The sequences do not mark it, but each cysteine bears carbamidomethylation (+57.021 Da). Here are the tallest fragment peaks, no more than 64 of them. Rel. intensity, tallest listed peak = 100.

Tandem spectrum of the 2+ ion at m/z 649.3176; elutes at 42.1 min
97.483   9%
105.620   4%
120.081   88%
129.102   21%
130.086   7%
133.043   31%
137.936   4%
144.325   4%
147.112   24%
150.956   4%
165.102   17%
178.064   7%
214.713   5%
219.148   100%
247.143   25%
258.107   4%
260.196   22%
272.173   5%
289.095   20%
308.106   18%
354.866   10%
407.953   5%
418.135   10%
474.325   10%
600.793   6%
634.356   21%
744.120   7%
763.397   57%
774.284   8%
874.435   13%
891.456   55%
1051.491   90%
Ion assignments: 120.081 -> imm(F) | 129.102 -> y1-H2O | 130.086 -> y1-NH3 | 133.043 -> imm(C(cam)) | 147.112 -> y1 | 219.148 -> a2 | 247.143 -> b2 | 258.107 -> int(QE) | 260.196 -> y2 | 289.095 -> int(CQ) | 308.106 -> int(FC) | 418.135 -> int(CQE) | 474.325 -> y4 | 634.356 -> y5 | 763.397 -> y6 | 874.435 -> y7-NH3 | 891.456 -> y7 | 1051.491 -> y8
Shortlist:
  VFCQECTILK | 99%
Modifications: only the fixed ones | Molecular formula: C56H92N14O17S2 | Calculated monoisotopic mass: 1296.6206 Da | Error: +0.0 ppm | Explained intensity: 87% | Cleavages seen: 7 of 9 | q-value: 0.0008 | Neutral mass: 1296.621 Da

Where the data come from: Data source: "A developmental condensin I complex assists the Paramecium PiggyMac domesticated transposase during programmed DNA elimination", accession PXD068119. Species sampled: Paramecium tetraurelia. Proximity-labelled proteins separated in gel; plugs destained, reduced (DTT), alkylated (IAA), trypsin digested, ZipTip desalted; nano-LC C18 98-min gradient on Q Exactive Plus, positive mode, Top20 HCD DDA. Digested with trypsin.